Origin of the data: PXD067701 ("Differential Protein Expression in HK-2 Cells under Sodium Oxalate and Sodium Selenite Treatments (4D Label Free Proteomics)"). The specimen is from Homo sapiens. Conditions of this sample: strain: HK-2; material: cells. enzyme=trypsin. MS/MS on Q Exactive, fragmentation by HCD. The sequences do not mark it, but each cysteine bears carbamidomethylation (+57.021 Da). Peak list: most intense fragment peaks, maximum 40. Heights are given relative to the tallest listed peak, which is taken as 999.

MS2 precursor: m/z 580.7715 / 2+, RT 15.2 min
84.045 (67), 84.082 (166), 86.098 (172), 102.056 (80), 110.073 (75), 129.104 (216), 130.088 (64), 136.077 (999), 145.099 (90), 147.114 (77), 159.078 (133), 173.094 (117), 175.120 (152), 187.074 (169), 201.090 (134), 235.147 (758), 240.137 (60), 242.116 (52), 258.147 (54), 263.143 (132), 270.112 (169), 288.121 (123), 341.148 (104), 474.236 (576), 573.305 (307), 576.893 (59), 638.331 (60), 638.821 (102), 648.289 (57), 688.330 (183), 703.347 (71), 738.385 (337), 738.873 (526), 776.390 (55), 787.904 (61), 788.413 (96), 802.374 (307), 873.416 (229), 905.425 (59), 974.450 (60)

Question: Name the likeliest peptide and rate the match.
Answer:
1. DATANDVPSDR, 99%

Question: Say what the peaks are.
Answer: 175.12: y1+, 474.24: y4+, 573.31: y5+, 688.33: y6+, 802.37: y7+, 873.42: y8+, 974.45: y9+, 187.07: b2+, 288.12: b3+, 270.11: b3-H2O+, 341.15: b4-H2O+, 159.08: a2+

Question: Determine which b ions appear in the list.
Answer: b2 and b3.

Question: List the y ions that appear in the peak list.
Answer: y1, y4, y5, y6, y7, y8 and y9.

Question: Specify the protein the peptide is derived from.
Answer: Protein disulfide-isomerase A4 (PDIA4, P13667), residues 584 to 594.